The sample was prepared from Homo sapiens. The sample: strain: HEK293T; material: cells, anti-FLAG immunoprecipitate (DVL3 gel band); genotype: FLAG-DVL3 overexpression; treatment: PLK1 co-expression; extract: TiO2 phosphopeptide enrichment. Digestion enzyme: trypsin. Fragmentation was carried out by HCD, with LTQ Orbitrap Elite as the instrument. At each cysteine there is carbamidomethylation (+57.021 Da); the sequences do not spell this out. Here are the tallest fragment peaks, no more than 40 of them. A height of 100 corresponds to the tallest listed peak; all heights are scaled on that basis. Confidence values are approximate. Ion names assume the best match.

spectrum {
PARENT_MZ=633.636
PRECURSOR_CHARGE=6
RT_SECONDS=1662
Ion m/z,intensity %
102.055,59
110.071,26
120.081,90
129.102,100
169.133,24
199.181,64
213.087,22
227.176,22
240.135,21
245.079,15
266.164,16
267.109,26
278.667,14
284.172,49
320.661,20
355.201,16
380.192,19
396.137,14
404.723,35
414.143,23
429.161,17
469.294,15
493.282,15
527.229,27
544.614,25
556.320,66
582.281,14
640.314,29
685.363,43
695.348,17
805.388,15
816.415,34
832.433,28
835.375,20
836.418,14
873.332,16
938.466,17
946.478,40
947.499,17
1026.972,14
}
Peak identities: 284.172 -> y2 | 469.294 -> y4 | 556.320 -> y5 | 278.667 -> y5^2 | 685.363 -> y6 | 832.433 -> y7 | 946.478 -> y8 | 816.415 -> y14^2 | 544.614 -> y14^3 | 835.375 -> y22^3 | 227.176 -> b2 | 493.282 -> b4 | 640.314 -> b5 | 320.661 -> b5^2 | 129.102 -> y1-H2O | 266.164 -> y2-H2O | 199.181 -> a2 | 213.087 -> internal PD | 245.079 -> internal DE | 267.109 -> internal EH | 355.201 -> internal PEK | 380.192 -> internal LEH | 396.137 -> internal EHM[+15.9949]-H2O | 414.143 -> internal EHM[+15.9949] | 429.161 -> internal PDTD | 527.229 -> internal LEHM[+15.9949] | 102.055 -> imm. E | 110.071 -> imm. H | 120.081 -> imm. F
Possible sequences:
1. ILEHM[+15.9949]PVSNQKPDTDEAEDPEKM[+15.9949]LANFESGKHK [very likely, 90%]
Molecular formula: C161H254N44O58S2
Calculated monoisotopic mass: 3795.7720 Da
Explained intensity: 82%
Bonds covered: 11 of 32
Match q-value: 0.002
Source protein: Probable ATP-dependent RNA helicase DDX23 (DDX23, Q9BUQ8)
Organism: Homo sapiens
Order taken from the database: E3-H4, P6-K11, P12-D19, P20-A25, G30-K31, H32-K33